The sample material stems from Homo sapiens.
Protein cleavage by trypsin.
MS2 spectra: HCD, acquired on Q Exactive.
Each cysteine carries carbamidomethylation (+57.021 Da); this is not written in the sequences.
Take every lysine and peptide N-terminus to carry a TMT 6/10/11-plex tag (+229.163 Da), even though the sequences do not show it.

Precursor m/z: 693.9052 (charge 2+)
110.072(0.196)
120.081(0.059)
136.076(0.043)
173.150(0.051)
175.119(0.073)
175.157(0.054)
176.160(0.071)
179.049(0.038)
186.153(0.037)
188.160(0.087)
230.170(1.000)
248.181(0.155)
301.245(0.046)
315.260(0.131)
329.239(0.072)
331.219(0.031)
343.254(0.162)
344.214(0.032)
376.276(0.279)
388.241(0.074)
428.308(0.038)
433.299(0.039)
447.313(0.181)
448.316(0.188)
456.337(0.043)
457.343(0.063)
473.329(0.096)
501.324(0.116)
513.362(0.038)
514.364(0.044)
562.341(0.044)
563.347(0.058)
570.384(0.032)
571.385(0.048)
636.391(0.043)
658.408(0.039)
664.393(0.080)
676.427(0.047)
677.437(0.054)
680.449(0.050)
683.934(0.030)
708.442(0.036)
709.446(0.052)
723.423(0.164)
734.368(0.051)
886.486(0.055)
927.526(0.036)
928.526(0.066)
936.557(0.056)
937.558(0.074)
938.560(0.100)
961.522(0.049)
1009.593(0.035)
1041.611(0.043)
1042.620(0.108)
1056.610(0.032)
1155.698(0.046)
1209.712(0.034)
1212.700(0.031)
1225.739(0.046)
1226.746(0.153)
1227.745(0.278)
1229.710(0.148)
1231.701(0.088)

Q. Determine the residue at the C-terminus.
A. It is lysine (K).

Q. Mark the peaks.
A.
- tag ion, 230.170
- y1, 376.276
- y4, 723.423
- b3, 501.324
- a3, 473.329
- b4, 664.393
- b2, 388.241
- y5, 886.486
- a4, 636.391
- immonium Y, 136.076
- y7, 1056.610
- b1, 331.219

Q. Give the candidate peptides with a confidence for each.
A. TGLYPSYK (confident, 98%)

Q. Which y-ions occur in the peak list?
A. y1, y4, y5 and y7.

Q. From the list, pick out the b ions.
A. b1, b2, b3 and b4.

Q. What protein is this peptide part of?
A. Alpha-(1,6)-fucosyltransferase (FUT8, Q9BYC5), residues 550 to 557.

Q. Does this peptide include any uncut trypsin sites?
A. No site was missed.